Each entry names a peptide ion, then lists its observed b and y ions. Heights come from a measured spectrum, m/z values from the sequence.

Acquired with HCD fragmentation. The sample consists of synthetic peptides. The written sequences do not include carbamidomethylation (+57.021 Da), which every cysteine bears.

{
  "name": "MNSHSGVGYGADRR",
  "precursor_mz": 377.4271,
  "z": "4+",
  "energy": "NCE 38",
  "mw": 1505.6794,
  "masses": [175.119, 519.260, 166.114, 475.744, 397.699, 331.220, 447.233, 287.656, 794.390, 369.188, 574.306, 392.195, 259.146, 587.789, 223.627, 737.369],
  "heights": [100, 83, 82, 46, 41, 40, 19, 18, 15, 14, 9, 7, 6, 6, 5, 4],
  "ann": ["y_1", "y_10²⁺", "y_2²⁺", "y_9²⁺", "y_7²⁺", "y_2", "y_8²⁺", "y_5²⁺", "y_7", "y_6²⁺", "y_5", "y_11³⁺", "y_4²⁺", "y_11²⁺", "y_3²⁺", "y_6"]
}

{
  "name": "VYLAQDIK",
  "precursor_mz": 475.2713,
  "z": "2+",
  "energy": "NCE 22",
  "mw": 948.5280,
  "masses": [687.404, 263.139, 574.320, 850.467, 260.197, 376.223, 425.737, 575.319, 503.282, 344.205, 147.113, 375.224, 690.346, 447.260],
  "heights": [100, 49, 29, 18, 7, 7, 6, 6, 5, 4, 2, 2, 2, 1],
  "ann": ["y_6", "b_2", "y_5", "y_7", "y_2", "b_3", "y_7²⁺", "b_5", "y_4", "y_6²⁺", "y_1", "y_3", "b_6", "b_4"]
}

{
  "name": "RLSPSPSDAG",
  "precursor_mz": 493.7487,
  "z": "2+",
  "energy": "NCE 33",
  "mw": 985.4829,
  "masses": [541.309, 840.421, 147.076, 357.224, 725.394, 446.188, 270.192, 363.201, 456.233],
  "heights": [100, 86, 17, 13, 13, 9, 4, 2, 2],
  "ann": ["b_5", "b_8", "y_2", "b_3", "b_7", "y_5", "b_2", "b_7²⁺", "b_9²⁺"]
}

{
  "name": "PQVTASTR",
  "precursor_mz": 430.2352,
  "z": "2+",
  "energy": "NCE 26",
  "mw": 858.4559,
  "masses": [634.352, 226.119, 535.283, 762.410, 325.187, 434.236, 363.199, 175.119, 426.235, 276.167],
  "heights": [100, 62, 53, 35, 14, 10, 7, 5, 2, 1],
  "ann": ["y_6", "b_2", "y_5", "y_7", "b_3", "y_4", "y_3", "y_1", "b_4", "y_2"]
}

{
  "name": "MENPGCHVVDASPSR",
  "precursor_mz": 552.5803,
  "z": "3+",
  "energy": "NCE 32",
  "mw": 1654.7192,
  "masses": [641.304, 731.368, 261.090, 698.325, 517.273, 632.300, 830.437, 592.777, 762.847, 967.496, 359.204, 375.133, 446.236, 484.251, 564.267, 175.119, 1127.526, 1184.548, 413.652, 262.151, 826.297],
  "heights": [100, 38, 35, 32, 31, 30, 17, 16, 11, 11, 10, 9, 8, 7, 7, 3, 3, 3, 2, 1, 1],
  "ann": ["y_12²⁺", "y_7", "b_2", "y_13²⁺", "y_5", "y_6", "y_8", "y_11²⁺", "y_14²⁺", "y_9", "y_3", "b_3", "y_4", "y_9²⁺", "y_10²⁺", "y_1", "y_10", "y_11", "b_7²⁺", "y_2", "b_7"]
}

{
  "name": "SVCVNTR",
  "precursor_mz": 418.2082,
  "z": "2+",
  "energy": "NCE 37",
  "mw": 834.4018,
  "masses": [649.309, 489.278, 390.210, 175.119, 187.108, 276.167, 347.138],
  "heights": [100, 38, 37, 32, 16, 6, 2],
  "ann": ["y_5", "y_4", "y_3", "y_1", "b_2", "y_2", "b_3"]
}

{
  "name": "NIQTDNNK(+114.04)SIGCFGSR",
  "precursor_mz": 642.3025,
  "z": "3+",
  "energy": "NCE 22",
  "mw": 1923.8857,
  "masses": [849.387, 683.293, 785.357, 228.134, 883.409, 796.377, 356.193, 626.271, 734.833, 466.241, 832.378, 521.749, 677.320, 319.172, 563.277, 565.265, 620.299, 398.692, 457.241, 572.267, 800.353, 1129.523, 175.119, 262.151, 621.807, 686.310, 905.929, 1125.547, 313.639, 442.208, 1042.491],
  "heights": [100, 76, 54, 38, 35, 20, 13, 11, 11, 10, 10, 8, 8, 7, 5, 5, 5, 4, 4, 3, 3, 3, 2, 2, 2, 2, 2, 2, 1, 1, 1],
  "ann": ["y_14²⁺", "y_6", "y_13²⁺", "b_2", "y_8", "y_7", "b_3", "y_5", "y_12²⁺", "y_4", "b_14²⁺", "b_8²⁺", "y_11²⁺", "y_3", "y_9²⁺", "b_9²⁺", "y_10²⁺", "y_7²⁺", "b_4", "b_5", "b_7", "b_9", "y_1", "y_2", "b_10²⁺", "b_6", "y_15²⁺", "y_9", "y_5²⁺", "y_8²⁺", "b_8"]
}

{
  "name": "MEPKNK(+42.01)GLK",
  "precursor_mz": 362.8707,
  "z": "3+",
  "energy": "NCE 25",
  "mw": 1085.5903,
  "masses": [413.761, 261.090, 601.367, 147.113, 729.462, 365.235, 317.218, 487.324, 478.282],
  "heights": [100, 11, 11, 6, 6, 4, 3, 2, 1],
  "ann": ["y_7²⁺", "b_2", "y_5", "y_1", "y_6", "y_6²⁺", "y_3", "y_4", "y_8²⁺"]
}

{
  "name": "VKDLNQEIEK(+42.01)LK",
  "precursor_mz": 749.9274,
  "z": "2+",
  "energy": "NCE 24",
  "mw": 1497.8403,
  "masses": [1271.684, 700.393, 1043.573, 228.171, 801.472, 1156.657, 929.530, 559.345, 430.302, 1352.742, 343.198, 672.429, 147.113, 1239.658, 1069.552, 620.333, 940.510, 260.197, 456.282, 570.325, 698.383, 827.426, 676.875],
  "heights": [100, 61, 40, 35, 25, 25, 23, 21, 19, 19, 16, 16, 15, 15, 14, 13, 12, 11, 11, 9, 9, 9, 6],
  "ann": ["y_10", "y_11²⁺", "y_8", "b_2", "y_6", "y_9", "y_7", "y_4", "y_3", "b_11", "b_3", "y_5", "y_1", "b_10", "b_9", "b_10²⁺", "b_8", "y_2", "b_4", "b_5", "b_6", "b_7", "b_11²⁺"]
}

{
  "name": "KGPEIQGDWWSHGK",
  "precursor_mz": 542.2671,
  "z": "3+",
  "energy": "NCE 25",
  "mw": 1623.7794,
  "masses": [614.305, 428.225, 400.696, 748.849, 825.410, 525.303, 972.432, 800.384, 204.134, 720.339, 1011.489, 412.219, 341.193, 307.656, 486.720, 327.184, 458.209, 653.362, 550.749, 186.124, 710.383, 739.844, 506.248, 711.333, 607.291, 915.411, 355.695, 1100.491, 413.209, 147.113, 599.288, 263.155, 214.616, 671.812, 1197.569, 1213.575, 1284.601, 642.804],
  "heights": [100, 94, 84, 84, 82, 65, 42, 33, 31, 30, 30, 28, 25, 24, 24, 20, 17, 15, 13, 11, 11, 10, 9, 9, 8, 8, 6, 6, 5, 4, 4, 3, 2, 2, 2, 2, 2, 1],
  "ann": ["y_5", "y_4", "y_6²⁺", "y_13²⁺", "b_8", "b_5", "y_8", "y_6", "y_2", "y_12²⁺", "b_9", "b_4", "y_3", "y_5²⁺", "y_8²⁺", "b_6²⁺", "y_7²⁺", "b_6", "y_9²⁺", "b_2", "b_7", "b_13²⁺", "b_9²⁺", "b_12²⁺", "y_10²⁺", "y_7", "b_7²⁺", "y_9", "b_8²⁺", "y_1", "b_10²⁺", "b_5²⁺", "y_4²⁺", "y_11²⁺", "b_10", "y_10", "b_11", "b_11²⁺"]
}